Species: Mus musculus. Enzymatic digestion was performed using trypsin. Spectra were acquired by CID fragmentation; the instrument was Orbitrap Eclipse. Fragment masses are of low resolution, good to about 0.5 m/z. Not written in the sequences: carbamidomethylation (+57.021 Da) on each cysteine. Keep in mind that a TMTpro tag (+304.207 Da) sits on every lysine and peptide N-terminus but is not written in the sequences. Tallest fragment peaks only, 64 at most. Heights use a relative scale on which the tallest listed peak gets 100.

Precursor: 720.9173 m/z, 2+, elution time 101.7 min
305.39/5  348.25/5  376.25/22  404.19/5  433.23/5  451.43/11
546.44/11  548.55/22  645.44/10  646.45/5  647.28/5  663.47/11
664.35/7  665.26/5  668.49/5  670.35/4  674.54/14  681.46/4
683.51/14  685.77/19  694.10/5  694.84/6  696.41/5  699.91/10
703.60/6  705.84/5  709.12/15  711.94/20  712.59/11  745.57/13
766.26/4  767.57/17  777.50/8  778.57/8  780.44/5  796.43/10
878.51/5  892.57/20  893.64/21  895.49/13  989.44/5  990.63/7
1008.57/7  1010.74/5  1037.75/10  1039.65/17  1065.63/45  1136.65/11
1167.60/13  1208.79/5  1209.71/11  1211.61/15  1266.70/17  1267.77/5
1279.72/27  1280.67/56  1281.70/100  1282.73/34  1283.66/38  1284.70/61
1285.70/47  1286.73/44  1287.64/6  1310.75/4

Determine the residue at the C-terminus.
Arginine, R.

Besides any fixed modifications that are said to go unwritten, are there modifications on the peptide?
The answer is no.

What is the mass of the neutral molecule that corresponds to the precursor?
Mass (neutral) 1439.820 Da, computed as (m/z − 1.00728) × 2.

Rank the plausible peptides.
AGLQAFFQVR [99%]

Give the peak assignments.
696.41: y5+ | 767.57: y6+ | 895.49: y7+ | 1008.57: y8+ | 1065.63: y9+ | 376.25: b1+ | 433.23: b2+ | 546.44: b3+ | 674.54: b4+ | 745.57: b5+ | 892.57: b6+ | 1039.65: b7+ | 1167.60: b8+ | 1266.70: b9+ | 878.51: y7-NH3+ | 990.63: y8-H2O+ | 348.25: a1+ | 711.94: p-H2O++ | 1267.77: b9+ isotope

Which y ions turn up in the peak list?
y5, y6, y7, y8 and y9.